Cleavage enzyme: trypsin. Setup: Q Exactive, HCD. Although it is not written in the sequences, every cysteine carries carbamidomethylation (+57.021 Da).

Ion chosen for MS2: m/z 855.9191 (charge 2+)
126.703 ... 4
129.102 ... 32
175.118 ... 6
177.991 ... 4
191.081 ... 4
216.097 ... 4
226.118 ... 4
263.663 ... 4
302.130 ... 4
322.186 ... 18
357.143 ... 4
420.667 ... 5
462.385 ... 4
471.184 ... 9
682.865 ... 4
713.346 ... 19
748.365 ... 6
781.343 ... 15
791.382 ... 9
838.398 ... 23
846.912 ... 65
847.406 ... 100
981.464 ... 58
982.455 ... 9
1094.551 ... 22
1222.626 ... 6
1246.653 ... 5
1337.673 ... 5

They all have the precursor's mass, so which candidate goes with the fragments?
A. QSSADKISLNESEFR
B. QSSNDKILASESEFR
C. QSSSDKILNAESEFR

Which one? A, QSSADKISLNESEFR. Count of matched b and y ions: 9 for A, 4 for B and 4 for C.

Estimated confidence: 99%
Fragment matches: precursor-17^2+ 847.406 | precursor-18^2+ 846.912 | y8 981.464 | y9 1094.551 | b7-17 713.346 | y2 322.186 | y6 781.343 | b5-18 471.184 | y10 1222.626 | y1 175.118 | y13^2+ 748.365 | y11 1337.673 | b2 216.097 | b4-17 357.143